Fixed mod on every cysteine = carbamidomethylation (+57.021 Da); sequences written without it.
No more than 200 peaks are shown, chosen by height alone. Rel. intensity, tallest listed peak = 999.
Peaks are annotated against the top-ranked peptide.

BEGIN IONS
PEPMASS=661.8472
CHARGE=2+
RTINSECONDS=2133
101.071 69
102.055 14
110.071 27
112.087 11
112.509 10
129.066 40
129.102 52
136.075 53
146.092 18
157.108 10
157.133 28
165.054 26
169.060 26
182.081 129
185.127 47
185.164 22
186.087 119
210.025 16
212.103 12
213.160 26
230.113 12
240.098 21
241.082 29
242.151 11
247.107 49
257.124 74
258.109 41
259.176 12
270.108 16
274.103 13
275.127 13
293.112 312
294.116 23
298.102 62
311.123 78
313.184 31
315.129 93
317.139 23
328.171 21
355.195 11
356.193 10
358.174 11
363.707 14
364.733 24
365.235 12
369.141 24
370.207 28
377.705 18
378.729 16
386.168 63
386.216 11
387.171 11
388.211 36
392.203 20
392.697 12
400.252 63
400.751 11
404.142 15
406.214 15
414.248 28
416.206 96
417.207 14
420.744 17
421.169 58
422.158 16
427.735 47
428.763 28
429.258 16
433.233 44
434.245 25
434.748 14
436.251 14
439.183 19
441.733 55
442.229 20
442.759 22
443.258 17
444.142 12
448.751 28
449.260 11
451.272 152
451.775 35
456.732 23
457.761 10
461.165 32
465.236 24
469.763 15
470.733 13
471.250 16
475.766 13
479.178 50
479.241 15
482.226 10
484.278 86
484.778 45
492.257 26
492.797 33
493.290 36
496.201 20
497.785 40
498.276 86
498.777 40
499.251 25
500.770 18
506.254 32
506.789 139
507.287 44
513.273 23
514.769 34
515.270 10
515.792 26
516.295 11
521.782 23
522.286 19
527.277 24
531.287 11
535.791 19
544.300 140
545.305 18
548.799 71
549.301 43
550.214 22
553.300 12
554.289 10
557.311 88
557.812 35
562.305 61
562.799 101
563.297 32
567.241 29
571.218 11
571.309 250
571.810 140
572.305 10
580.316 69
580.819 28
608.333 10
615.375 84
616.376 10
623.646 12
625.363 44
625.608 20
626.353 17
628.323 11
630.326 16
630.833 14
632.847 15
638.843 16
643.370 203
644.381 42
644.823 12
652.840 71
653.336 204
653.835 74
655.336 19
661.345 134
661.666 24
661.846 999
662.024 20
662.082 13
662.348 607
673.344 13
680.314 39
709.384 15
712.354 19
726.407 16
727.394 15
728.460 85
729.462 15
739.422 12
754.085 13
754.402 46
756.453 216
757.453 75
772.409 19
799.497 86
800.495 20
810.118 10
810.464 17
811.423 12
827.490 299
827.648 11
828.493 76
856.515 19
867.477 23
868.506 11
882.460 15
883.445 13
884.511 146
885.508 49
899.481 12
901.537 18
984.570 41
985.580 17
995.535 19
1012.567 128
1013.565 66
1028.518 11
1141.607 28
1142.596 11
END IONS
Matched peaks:
  101.071 Imm-Q
  102.055 Imm-E
  112.087 Imm-R-NH3
  129.066 int. AG
  136.075 Imm-Y
  157.133 int. LA-CO
  182.081 y1+
  185.127 int. LA
  185.164 int. VL-CO
  186.087 int. GQ
  213.160 int. VL
  230.113 int. QE-CO
  240.098 int. QE-H2O
  242.151 int. LAG
  257.124 int. AGQ
  258.109 int. QE
  293.112 y2-H2O+
  294.116 y2-H2O+ isotope
  311.123 y2+
  313.184 b5-H2O++
  315.129 int. GQE
  317.139 b2+
  370.207 int. LAGQ
  378.729 b6++
  386.168 int. AGQE
  387.171 int. AGQE isotope
  388.211 a3+
  414.248 b7++
  416.206 b3+
  417.207 b3+ isotope
  421.169 y3-H2O+
  422.158 y3-NH3+
  434.245 b8-NH3++
  434.748 b8-NH3++ isotope
  439.183 y3+
  442.759 b8++
  443.258 b8++ isotope
  479.178 y4-NH3+
  496.201 y4+
  497.785 b9-H2O++
  498.276 b9-NH3++
  498.777 b9-NH3++ isotope
  506.789 b9++
  507.287 b9++ isotope
  527.277 b4-NH3+
  544.300 b4+
  545.305 b4+ isotope
  550.214 y5-NH3+
  562.305 b10-H2O++
  562.799 b10-NH3++
  563.297 b10-NH3++ isotope
  567.241 y5+
  571.309 b10++
  571.810 b10++ isotope
  615.375 a5+
  616.376 a5+ isotope
  625.363 b5-H2O+
  643.370 b5+
  652.840 precursor-H2O++
  653.336 precursor-NH3++
  653.835 precursor-NH3++ isotope
  661.846 precursor++
  662.348 precursor++ isotope
  728.460 a6+
  729.462 a6+ isotope
  739.422 b6-NH3+
  756.453 b6+
  757.453 b6+ isotope
  799.497 a7+
  800.495 a7+ isotope
  810.464 b7-NH3+
  827.490 b7+
  828.493 b7+ isotope
  856.515 a8+
  867.477 b8-NH3+
  884.511 b8+
  885.508 b8+ isotope
  984.570 a9+
  985.580 a9+ isotope
  995.535 b9-NH3+
  1012.567 b9+
  1013.565 b9+ isotope
  1141.607 b10+
Top candidate: RCVKVLAGQEY - 0.99
Modifications: only the fixed ones
Explained intensity: 70%
Bond coverage: 9 of 10
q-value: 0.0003
Source protein: Calcium/calmodulin-dependent protein kinase type II subunit alpha (CAMK2A, Q9UQM7)
Measured neutral mass: 1321.680 Da
Termini: one end was not made by the enzyme

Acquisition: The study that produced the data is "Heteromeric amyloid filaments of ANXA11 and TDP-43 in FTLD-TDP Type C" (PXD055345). The origin of the sample is Homo sapiens. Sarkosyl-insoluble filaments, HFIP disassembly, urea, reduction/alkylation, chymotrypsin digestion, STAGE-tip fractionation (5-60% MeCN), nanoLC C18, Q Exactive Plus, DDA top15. Experimental condition: material: prefrontal cortex, sarkosyl-insoluble filament extract; clinical group: FTLD-TDP type C; extract: sarkosyl-insoluble, chymotrypsin digest; fraction: 3. The proteins underwent chymotrypsin digestion. Fragmentation by HCD; spectra measured on Q Exactive Plus.